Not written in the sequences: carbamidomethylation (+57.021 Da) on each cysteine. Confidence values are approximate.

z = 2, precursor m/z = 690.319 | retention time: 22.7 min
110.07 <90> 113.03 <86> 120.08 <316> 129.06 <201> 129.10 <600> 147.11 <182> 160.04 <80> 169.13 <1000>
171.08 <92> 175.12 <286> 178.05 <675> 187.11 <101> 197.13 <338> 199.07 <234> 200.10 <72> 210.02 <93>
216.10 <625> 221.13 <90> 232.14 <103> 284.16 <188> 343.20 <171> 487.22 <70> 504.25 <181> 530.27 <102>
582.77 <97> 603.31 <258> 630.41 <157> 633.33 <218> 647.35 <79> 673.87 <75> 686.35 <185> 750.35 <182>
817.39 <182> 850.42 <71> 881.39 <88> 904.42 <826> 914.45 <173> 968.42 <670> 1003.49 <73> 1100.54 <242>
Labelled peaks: 175.12 y1 | 504.25 y5 | 603.31 y6 | 750.35 y7 | 881.39 y8 | 968.42 y9 | 582.77 y11++ | 216.10 b2 | 487.22 y5-NH3 | 686.35 y7-CH4SO | 817.39 y8-CH4SO | 904.42 y9-CH4SO | 1003.49 y10-CH4SO | 1100.54 y11-CH4SO | 199.07 b2-NH3 | 284.16 internal-PVS
Candidates, best first:
#1 TNPVSMM(ox)VNSGAR (probable, 95%)
PTMs: oxidation on M7
Elemental formula: C54H94N18O20S2
Cleavages seen: 7 of 12
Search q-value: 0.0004
Protein's organism: Streptomyces coelicolor
Observed mass: 1378.623 Da
Residues whose order the peaks leave open: T1-N2, P3-V4, N9-A12

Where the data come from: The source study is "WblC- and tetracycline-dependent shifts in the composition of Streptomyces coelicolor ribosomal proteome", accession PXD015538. The analysed material came from Streptomyces coelicolor A3(2). Sample conditions: strain: A3(2); material: 70S ribosome fraction; genotype: wblC deletion mutant; treatment: tetracycline; dose: 0.25 µg/ml; time: 2 h. The digesting enzyme was trypsin. The fragmentation method was HCD, and the measurements were made on Q Exactive.